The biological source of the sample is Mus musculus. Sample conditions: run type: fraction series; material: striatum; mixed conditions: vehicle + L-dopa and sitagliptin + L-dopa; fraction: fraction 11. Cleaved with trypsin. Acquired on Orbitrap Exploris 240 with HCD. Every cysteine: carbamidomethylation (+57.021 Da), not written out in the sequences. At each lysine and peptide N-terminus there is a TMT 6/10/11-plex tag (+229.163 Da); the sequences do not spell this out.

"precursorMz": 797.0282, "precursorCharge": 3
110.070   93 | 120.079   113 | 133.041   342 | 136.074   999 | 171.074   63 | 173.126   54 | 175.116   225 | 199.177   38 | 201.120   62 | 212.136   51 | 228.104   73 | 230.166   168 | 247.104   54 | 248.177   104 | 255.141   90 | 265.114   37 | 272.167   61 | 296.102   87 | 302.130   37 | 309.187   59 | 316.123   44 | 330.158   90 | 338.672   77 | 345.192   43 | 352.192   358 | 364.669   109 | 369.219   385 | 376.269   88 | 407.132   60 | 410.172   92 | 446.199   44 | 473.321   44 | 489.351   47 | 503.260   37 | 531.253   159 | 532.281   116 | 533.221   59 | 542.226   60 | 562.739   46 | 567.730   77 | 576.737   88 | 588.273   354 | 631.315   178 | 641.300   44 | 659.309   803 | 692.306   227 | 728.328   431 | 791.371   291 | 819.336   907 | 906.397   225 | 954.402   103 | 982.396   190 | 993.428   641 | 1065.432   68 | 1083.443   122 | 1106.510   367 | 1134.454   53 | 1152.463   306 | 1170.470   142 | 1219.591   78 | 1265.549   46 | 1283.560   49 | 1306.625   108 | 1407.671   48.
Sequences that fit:
* DGEGACYTSLISDVCYPPR (prob. 0.99)
Chemical formula: C99[13C]4H158N25[15N]O35S2 | Precursor error: -12.6 ppm | Matched intensity: 80% | Backbone bonds with an ion: 17 of 18 | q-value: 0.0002 | Measured neutral mass: 2388.063 Da | Order not fixed by the main ion series: G2-E3
Identified fragments:
133.041	imm. C(cam)
136.074	imm. Y
173.126	int(SL-CO)
175.116	y1
201.120	int(SL)
230.166	cleaved tag
247.104	int(YT-H2O)
255.141	y2-NH3
265.114	int(YT)
272.167	y2
302.130	int(SDV)
345.192	b1
352.192	y3-NH3
369.219	y3
503.260	a3
531.253	b3
532.281	y4
588.273	b4
631.315	a5
641.300	b5-H2O
659.309	b5
692.306	y5
791.371	y6
819.336	b6
906.397	y7
954.402	a7
982.396	b7
993.428	y8
1065.432	b8-H2O
1083.443	b8
1106.510	y9
1152.463	b9-H2O
1170.470	b9
1219.591	y10
1265.549	b10-H2O
1283.560	b10
1306.625	y11
1407.671	y12